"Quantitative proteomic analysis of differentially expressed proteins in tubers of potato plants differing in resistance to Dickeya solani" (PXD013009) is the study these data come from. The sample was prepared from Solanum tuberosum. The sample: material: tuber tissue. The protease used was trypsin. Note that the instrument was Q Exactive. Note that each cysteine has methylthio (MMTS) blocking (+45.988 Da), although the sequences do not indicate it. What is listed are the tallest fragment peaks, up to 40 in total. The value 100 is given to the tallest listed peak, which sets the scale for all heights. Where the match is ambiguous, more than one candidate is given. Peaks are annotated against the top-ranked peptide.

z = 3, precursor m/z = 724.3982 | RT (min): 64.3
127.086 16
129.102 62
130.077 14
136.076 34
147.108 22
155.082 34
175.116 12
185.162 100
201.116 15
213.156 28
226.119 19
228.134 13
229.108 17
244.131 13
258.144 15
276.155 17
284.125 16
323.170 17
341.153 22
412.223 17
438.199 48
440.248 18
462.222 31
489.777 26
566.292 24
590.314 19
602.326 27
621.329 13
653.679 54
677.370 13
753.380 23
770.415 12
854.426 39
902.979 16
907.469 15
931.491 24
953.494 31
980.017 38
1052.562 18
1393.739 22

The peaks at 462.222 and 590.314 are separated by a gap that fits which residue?
Measured gap 128.092 versus residue mass 128.095: a match to lysine (K).

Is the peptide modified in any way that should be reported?
Negative.

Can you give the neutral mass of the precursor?
It comes to 2170.173 Da, via (m/z − 1.00728) × 3.

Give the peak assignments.
* 127.086 = int(PG-CO)
* 129.102 = y1-H2O
* 136.076 = immonium Y
* 155.082 = int(PG)
* 185.162 = a2
* 226.119 = int(GPA)
* 244.131 = int(DK)
* 258.144 = y2-H2O
* 276.155 = y2
* 284.125 = int(PAD)
* 323.170 = int(PGPA)
* 438.199 = int(PGPAD)
* 462.222 = y4
* 566.292 = int(PGPADK)
* 590.314 = y5
* 621.329 = y17^3+
* 653.679 = y18^3+
* 753.380 = y6
* 854.426 = y7
* 902.979 = y16^2+
* 931.491 = y17^2+
* 953.494 = y8
* 980.017 = y18^2+
* 1052.562 = y9
* 1393.739 = y12

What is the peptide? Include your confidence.
VIPGPADKPMIVVTYKGEEK
ID confidence: very high, 99%
Could also be: none in contention